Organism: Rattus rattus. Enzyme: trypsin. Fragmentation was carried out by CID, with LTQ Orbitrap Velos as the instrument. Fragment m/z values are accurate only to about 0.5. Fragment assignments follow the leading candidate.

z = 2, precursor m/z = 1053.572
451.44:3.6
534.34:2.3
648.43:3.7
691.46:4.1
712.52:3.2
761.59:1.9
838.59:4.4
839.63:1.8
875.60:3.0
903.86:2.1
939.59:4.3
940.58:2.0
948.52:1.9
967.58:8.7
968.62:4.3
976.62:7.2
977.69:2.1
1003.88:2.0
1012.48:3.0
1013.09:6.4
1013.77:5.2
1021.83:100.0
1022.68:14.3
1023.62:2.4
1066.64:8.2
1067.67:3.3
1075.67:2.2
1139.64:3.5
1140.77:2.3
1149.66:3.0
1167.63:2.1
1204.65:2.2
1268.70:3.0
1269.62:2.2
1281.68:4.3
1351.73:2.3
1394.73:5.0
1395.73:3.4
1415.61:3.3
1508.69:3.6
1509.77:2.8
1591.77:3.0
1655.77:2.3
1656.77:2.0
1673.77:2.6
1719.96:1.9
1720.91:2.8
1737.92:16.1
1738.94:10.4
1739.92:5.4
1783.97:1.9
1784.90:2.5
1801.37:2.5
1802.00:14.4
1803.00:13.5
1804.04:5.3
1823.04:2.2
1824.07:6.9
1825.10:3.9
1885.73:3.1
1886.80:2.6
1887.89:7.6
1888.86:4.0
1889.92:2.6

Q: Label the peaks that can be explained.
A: 451.44 (y1) | 712.52 (y3) | 1268.70 (y8) | 691.46 (b3) | 838.59 (b4) | 967.58 (b5) | 1066.64 (b6) | 1167.63 (b7) | 1281.68 (b8) | 1394.73 (b9) | 1655.77 (b11) | 1149.66 (b7-H2O) | 839.63 (b4+i) | 968.62 (b5+i) | 1067.67 (b6+i) | 1269.62 (y8+i) | 1395.73 (b9+i) | 1656.77 (b11+i)

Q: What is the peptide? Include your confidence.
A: [Acetyl]-SEK[iTRAQ8plex]FEVTNLNM[Oxidation]K[iTRAQ8plex]
ID confidence: 99%
Runners-up: none found